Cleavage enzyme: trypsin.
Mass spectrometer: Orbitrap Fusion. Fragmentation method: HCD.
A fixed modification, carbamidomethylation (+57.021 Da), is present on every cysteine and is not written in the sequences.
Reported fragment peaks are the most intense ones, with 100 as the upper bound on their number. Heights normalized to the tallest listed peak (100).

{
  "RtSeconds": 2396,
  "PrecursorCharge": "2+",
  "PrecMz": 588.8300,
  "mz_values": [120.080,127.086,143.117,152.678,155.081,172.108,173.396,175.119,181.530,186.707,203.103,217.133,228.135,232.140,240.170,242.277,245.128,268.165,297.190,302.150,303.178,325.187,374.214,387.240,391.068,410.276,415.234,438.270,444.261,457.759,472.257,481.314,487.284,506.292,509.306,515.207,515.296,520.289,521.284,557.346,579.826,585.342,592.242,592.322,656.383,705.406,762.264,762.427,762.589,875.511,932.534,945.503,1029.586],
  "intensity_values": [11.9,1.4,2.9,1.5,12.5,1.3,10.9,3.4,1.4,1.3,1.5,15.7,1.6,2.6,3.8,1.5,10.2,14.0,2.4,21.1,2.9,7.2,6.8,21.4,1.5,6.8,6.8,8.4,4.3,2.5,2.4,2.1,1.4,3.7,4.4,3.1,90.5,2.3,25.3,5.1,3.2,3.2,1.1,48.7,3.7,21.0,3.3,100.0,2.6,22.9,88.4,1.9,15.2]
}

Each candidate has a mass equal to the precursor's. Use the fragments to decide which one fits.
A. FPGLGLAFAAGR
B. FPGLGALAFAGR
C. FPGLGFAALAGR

Answer: A
Matches (b and y ions) = 18 for A, 16 for B and 14 for C.

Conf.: 0.99
Assignments:
  120.080 imm F
  127.086 int. PG-CO
  155.081 int. PG
  175.119 y1
  217.133 a2
  228.135 int. GLG
  232.140 y2
  245.128 b2
  268.165 int. PGL
  302.150 b3
  303.178 y3
  325.187 int. PGLG
  374.214 y4
  387.240 a4
  415.234 b4
  438.270 int. PGLGL
  444.261 a5
  472.257 b5
  509.306 int. PGLGLA
  515.296 y11(2+)
  521.284 y5
  557.346 a6
  579.826 precursor-H2O(2+)
  585.342 b6
  592.322 y6
  656.383 b7
  705.406 y7
  762.427 y8
  875.511 y9
  932.534 y10
  1029.586 y11